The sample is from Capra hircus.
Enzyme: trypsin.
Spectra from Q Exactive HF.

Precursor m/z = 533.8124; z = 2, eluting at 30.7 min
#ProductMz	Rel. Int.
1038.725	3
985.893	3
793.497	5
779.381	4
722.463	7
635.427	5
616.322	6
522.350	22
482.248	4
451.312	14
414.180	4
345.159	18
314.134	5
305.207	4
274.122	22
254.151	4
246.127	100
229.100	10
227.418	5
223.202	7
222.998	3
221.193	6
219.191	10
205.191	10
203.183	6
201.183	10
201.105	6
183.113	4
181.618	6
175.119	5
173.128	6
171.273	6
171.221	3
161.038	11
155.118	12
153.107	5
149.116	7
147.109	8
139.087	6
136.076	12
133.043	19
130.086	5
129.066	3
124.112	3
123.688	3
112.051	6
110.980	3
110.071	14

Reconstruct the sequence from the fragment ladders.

Charge 2+ and m/z 533.8124 put the neutral mass of the precursor at 1065.610 Da.

y ladder from the C-terminus, baseline water + proton = 19.018:
y1 451.312: +432.294 = K(+304.21)
y2 522.350: +71.038 = A
y3 635.427: +113.077 = L/I
y4 722.463: +87.036 = S
y5 793.497: +71.034 = A
From the final y ion to the whole peptide (MH+): 273.12 = a gap that may be C(+57.02) + L/I, or S + W (this step gives no order)

Starting from a proton (1.007), the b series reads from the N-terminus:
b2 274.122: +273.115 = a gap that may be C(+57.02) + L/I, or S + W (this step gives no order)
b3 345.159: +71.037 = A
b? 616.322: +271.163 = residues left unassigned
Between the last b ion and the whole peptide (MH+ - H2O): 432.28 = K(+304.21)

So far the sequence reads [gap 273.115]ASLAK[iTRAQ8plex], with masses in place of the unread parts. L stands for leucine or isoleucine, which have the same mass.

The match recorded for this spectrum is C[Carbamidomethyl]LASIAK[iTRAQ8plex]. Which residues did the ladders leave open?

The gap of 273.115 is C[Carbamidomethyl]L, calculated 273.115.
The whole peptide comes to 1065.616 Da, against 1065.610 measured.

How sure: 0.98
Assignments: y1 (451.312), y2 (522.350), y3 (635.427), y4 (722.463), y5 (793.497), b2 (274.122), b3 (345.159), b6 (616.322), b4-H2O (414.180), a1 (133.043), a2 (246.127), cleaved tag (305.207)